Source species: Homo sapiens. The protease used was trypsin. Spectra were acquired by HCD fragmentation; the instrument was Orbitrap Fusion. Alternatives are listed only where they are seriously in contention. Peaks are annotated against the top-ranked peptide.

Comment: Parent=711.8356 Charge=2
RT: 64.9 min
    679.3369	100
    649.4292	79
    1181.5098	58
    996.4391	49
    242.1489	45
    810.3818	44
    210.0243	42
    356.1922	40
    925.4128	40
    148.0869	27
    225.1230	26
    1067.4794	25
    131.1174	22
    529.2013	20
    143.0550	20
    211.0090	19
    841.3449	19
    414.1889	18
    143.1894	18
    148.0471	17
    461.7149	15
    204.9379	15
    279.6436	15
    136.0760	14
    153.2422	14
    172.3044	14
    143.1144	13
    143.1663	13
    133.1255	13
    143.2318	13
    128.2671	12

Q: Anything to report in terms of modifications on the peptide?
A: Yes, report a SILAC label on K13.

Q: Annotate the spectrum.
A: 679.3369 [y6]; 1181.5098 [y11]; 996.4391 [y9]; 242.1489 [b2]; 810.3818 [y7]; 356.1922 [b3]; 925.4128 [y8]; 225.1230 [b2-NH3]; 1067.4794 [y10]; 133.1255 [y1-H2O]

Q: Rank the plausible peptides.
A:
1) LQNAADMPANMDK(+4) (prob. 0.99)

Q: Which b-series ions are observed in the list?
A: b2 and b3.